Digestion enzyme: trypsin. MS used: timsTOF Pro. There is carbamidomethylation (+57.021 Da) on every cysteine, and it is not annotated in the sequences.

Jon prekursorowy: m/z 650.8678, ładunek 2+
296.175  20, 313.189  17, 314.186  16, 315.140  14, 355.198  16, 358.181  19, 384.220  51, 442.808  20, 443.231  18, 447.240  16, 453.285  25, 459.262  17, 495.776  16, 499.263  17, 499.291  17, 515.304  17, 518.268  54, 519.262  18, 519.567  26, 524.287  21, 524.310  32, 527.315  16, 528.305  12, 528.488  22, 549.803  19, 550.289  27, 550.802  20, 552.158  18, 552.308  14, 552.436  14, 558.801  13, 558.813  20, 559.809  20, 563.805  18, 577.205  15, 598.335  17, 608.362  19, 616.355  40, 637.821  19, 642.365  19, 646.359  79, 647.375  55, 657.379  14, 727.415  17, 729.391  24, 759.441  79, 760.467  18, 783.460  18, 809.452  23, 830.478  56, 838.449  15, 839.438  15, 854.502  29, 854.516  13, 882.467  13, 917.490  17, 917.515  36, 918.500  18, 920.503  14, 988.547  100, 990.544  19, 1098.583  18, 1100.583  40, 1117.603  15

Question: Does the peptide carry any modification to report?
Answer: No modifications to list.

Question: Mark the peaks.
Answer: 447.240 (y4), 518.268 (y5 +A), 646.359 (y6 +K), 759.441 (y7 +L), 830.478 (y8 +A), 917.515 (y9 +S), 459.262 (y9(2+)), 988.547 (y10 +A), 558.813 (y11(2+) +Q), 313.189 (b3 +ALQ), 384.220 (b4 +A), 783.460 (b8), 854.516 (b9 +A), 1098.583 (y11-18), 549.803 (y11-18(2+)), 550.289 (y11-17(2+)), 524.287 (b6-18), 642.365 (prec-17(2+)), 315.140 (internal AWG)

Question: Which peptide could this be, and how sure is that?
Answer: ALQASALKAWGGK
Match probability: 0.99
Close rivals: -

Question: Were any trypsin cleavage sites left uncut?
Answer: 1 found, after K8.